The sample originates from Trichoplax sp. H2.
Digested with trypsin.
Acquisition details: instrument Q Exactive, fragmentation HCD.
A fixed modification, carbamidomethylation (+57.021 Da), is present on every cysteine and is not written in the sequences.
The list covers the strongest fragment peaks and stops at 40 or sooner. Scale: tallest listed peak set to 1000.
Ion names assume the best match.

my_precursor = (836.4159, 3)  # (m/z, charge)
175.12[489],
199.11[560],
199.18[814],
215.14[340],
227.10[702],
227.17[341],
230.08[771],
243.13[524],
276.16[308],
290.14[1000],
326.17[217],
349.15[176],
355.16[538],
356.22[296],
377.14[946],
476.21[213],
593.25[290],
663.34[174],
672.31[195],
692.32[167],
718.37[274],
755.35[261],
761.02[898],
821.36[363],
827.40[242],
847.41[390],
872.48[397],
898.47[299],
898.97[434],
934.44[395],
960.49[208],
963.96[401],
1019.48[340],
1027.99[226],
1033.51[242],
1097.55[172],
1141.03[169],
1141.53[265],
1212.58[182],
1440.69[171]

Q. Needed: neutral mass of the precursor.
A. 2506.226 Da, obtained as 3 × (m/z − 1.00728).

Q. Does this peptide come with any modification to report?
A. None.

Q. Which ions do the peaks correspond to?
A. y1 (175.12) | y2 (290.14) | y6 (718.37) | y7 (847.41) | y8 (960.49) | y9 (1097.55) | y10 (1212.58) | y11^2 (663.34) | y12 (1440.69) | y14^2 (827.40) | y16^2 (963.96) | y17^2 (1027.99) | y19^2 (1141.03) | y19^3 (761.02) | b2 (227.17) | y17-NH3^2 (1019.48) | a2 (199.18) | internal PEQ (355.16) | y19^2 isotope (1141.53)

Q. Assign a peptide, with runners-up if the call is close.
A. LLPEQSWNVDLDHLESLIDDR
Probability correct: 0.99